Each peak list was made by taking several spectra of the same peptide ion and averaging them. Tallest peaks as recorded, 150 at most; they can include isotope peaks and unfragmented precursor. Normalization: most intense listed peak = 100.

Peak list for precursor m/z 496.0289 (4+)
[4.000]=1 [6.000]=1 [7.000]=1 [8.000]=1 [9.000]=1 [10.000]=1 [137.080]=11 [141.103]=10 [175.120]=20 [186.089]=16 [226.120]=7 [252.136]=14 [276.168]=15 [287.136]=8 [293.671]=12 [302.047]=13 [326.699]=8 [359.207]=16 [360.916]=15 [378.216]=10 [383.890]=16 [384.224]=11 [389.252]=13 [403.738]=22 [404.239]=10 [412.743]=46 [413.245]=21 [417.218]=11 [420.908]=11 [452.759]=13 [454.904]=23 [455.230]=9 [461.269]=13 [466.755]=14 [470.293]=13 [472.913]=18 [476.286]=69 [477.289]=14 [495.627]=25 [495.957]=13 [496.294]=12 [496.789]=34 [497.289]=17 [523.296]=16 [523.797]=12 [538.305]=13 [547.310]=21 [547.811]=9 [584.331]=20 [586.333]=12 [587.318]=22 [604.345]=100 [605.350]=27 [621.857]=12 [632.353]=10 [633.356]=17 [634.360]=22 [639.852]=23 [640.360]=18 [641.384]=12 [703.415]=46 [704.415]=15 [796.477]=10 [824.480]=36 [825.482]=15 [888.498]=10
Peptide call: GRKPAAATAPATGQVQSLTR 99%
Elemental formula: C83H145N29O27
Calculated monoisotopic mass: 1980.0865 Da
Explained intensity: 61%
Bond coverage: 10 of 19
Residues whose order the peaks leave open: G1-A7, T8-A9, A11-T12, G13-Q14
Peak identities: 175.120: y_1 | 186.089: internal-GQ | 276.168: y_2 | 287.136: internal-TGQ | 293.671: y_5-H2O 2+ | 326.699: b_7 2+ | 389.252: y_3 | 403.738: b_9-H2O 2+ | 404.239: b_9-H2O 2+ iso1 | 412.743: b_9 2+ | 413.245: b_9 2+ iso1 | 452.759: b_10-NH3 2+ | 455.230: internal-PATGQ | 461.269: b_10 2+ | 476.286: y_4 | 477.289: y_4 iso1 | 538.305: b_12-H2O 2+ | 547.310: b_12 2+ | 547.811: b_12 2+ iso1 | 586.333: y_5-H2O | 587.318: y_5-NH3 | 604.345: y_5 | 605.350: y_5 iso1 | 639.852: b_14 2+ | 640.360: b_14 2+ iso1 | 703.415: y_6 | 704.415: y_6 iso1 | 796.477: a_9 | 824.480: b_9 | 825.482: b_9 iso1 | 888.498: y_8

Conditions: Material from Escherichia coli was analysed. Fragmentation by HCD.